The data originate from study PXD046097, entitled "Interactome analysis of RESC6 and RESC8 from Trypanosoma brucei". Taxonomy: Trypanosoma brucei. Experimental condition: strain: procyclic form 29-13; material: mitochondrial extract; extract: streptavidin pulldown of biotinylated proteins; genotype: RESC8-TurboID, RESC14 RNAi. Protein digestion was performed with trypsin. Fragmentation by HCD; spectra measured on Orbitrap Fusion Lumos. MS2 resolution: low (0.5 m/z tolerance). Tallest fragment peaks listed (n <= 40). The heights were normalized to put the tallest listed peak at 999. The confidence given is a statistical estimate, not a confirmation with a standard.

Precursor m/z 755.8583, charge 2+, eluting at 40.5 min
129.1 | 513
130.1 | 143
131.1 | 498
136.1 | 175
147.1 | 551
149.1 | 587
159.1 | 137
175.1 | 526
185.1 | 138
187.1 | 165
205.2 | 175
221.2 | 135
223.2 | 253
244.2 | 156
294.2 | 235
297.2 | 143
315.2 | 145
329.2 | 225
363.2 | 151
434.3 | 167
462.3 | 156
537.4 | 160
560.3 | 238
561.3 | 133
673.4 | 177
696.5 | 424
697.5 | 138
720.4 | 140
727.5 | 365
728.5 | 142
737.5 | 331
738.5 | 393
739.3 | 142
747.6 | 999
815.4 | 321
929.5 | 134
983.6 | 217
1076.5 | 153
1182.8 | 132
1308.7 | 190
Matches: {"RGDEQNDNFFIR": "probable"}
Molecular formula: C64H95N21O22
Calculated monoisotopic mass: 1509.6961 Da
Error: +4.0 ppm
Share of listed intensity explained: 25%
Cleavages seen: 5 of 11
Source protein: Uncharacterized protein (Tb09.160.4840, Q38ES3)
Measured neutral mass: 1509.702 Da
Residues the ladder does not order: R1-D3, E4-D7, F10-I11
Peaks accounted for:
129.1 | 513 = a1
130.1 | 143 = ?
131.1 | 498 = ?
136.1 | 175 = ?
147.1 | 551 = ?
149.1 | 587 = ?
159.1 | 137 = ?
175.1 | 526 = y1
185.1 | 138 = ?
187.1 | 165 = ?
205.2 | 175 = ?
221.2 | 135 = ?
223.2 | 253 = ?
244.2 | 156 = ?
294.2 | 235 = ?
297.2 | 143 = ?
315.2 | 145 = ?
329.2 | 225 = b3
363.2 | 151 = ?
434.3 | 167 = ?
462.3 | 156 = ?
537.4 | 160 = ?
560.3 | 238 = ?
561.3 | 133 = ?
673.4 | 177 = ?
696.5 | 424 = y5
697.5 | 138 = y5 M+1
720.4 | 140 = ?
727.5 | 365 = ?
728.5 | 142 = ?
737.5 | 331 = ?
738.5 | 393 = ?
739.3 | 142 = ?
747.6 | 999 = ?
815.4 | 321 = b7
929.5 | 134 = b8
983.6 | 217 = ?
1076.5 | 153 = b9
1182.8 | 132 = y9
1308.7 | 190 = ?